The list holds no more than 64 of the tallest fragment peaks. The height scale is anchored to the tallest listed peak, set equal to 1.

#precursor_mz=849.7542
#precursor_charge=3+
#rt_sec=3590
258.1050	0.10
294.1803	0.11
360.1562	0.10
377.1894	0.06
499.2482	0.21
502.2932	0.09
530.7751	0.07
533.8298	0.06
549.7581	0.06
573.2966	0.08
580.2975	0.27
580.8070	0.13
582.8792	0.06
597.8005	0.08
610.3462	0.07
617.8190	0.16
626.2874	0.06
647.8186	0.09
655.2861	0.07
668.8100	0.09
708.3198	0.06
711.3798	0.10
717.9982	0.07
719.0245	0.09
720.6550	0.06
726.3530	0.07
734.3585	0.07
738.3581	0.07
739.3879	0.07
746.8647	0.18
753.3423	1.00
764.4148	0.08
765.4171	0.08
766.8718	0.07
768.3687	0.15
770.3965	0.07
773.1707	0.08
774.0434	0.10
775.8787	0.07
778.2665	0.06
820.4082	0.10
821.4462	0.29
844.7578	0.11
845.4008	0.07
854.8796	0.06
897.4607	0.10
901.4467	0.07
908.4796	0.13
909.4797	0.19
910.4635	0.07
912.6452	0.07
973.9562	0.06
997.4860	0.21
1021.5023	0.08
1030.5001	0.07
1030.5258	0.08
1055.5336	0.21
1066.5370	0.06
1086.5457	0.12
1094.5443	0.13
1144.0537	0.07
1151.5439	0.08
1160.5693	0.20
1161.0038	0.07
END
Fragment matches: y2 294.1803, y8 997.4860, y8(2+) 499.2482, y15(2+) 909.4797, y17(2+) 1030.5258, y18(2+) 1094.5443, b3 360.1562, b11(2+) 668.8100, b13(2+) 775.8787, y10-NH3(2+) 597.8005, y17-H2O(2+) 1021.5023, y19-NH3(2+) 1151.5439, b13-H2O(2+) 766.8718
Call: DIMQQNLELHNLTPNTEYVFK
Certainty: highly likely
PTMs: none | Chemical formula: C113H175N29O36S | Calculated monoisotopic mass: 2546.2475 Da | Backbone bonds with an ion: 6 of 20 | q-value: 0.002 | Precursor neutral mass: 2546.241 Da | Order not shown by the fragments: D1-M3, Q5-N6, L7-N11, L12-T13, P14-V19, F20-K21
Likely interfering peptide: THTQDAVPLTLGQEFSGYVQQVK/3 at m/z 849.43, with y4 502.2932, b7 753.3423, y7 821.4462, y8 908.4796

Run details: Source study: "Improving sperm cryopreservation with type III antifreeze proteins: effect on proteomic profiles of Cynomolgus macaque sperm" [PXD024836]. Sample conditions: organism: Macaca fascicularis; material: sperm. Proteolysis was carried out with trypsin. The data come from timsTOF Pro.